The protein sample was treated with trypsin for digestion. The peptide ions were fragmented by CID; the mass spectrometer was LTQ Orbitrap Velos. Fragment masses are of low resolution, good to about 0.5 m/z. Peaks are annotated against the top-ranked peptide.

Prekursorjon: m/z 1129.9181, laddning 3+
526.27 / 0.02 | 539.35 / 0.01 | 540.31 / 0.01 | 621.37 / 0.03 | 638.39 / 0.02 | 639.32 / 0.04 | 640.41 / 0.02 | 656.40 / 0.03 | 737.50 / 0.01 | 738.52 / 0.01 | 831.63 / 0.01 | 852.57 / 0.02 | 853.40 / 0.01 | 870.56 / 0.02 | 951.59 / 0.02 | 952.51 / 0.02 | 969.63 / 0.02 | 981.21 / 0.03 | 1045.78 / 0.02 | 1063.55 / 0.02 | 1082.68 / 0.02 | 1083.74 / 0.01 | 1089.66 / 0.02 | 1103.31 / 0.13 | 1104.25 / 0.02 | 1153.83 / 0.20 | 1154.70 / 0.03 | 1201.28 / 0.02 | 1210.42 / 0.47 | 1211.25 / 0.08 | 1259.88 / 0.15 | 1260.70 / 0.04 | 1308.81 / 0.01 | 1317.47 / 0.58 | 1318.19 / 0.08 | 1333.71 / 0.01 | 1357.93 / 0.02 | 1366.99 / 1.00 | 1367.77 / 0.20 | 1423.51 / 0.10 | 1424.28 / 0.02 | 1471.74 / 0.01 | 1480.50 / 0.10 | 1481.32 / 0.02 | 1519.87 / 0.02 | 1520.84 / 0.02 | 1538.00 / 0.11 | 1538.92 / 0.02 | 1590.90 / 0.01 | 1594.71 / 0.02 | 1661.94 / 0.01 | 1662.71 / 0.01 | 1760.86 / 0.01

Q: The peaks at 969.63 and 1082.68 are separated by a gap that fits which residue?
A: Spacing 113.05 -> leucine or isoleucine (L/I), residue mass 113.08.

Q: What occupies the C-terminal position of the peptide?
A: Lysine, written K.

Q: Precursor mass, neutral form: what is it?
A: In daltons, 3386.732, from (m/z − 1.00728) × 3.

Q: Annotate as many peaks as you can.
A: 1519.87 [y14], 1661.94 [y16 +AA], 981.21 [y19^2+ +TVV], 1045.78 [y20^2+ +E], 1103.31 [y21^2+ +D], 1153.83 [y22^2+ +T], 1210.42 [y23^2+ +I], 1259.88 [y24^2+ +V], 1317.47 [y25^2+ +D], 1366.99 [y26^2+ +V], 1423.51 [y27^2+ +I], 1480.50 [y28^2+ +N], 1538.00 [y29^2+ +D], 1594.71 [y30^2+ +L], 1063.55 [y30^3+], 656.40 [b6], 969.63 [b9 +VDV], 1082.68 [b10 +I], 1357.93 [y26-H2O^2+], 639.32 [b6-NH3], 951.59 [b9-H2O], 952.51 [b9-NH3], 640.41 [b6-NH3 isotope], 1083.74 [b10 isotope], 1520.84 [y14 isotope]

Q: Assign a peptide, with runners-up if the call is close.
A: VTLDNIVDVITDETVVAAGEMITAEKAEALEK (99%)

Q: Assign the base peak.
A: The signal at m/z 1366.99 is annotated y26^2+: the last 26 residues (VDVITDETVVAAGEMITAEKAEALEK), charge 2+.

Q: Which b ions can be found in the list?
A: b6, b9 and b10.

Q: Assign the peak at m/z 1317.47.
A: The ion y25^2+ gives the peak at m/z 1317.47; it corresponds to the last 25 residues (DVITDETVVAAGEMITAEKAEALEK), charge 2+.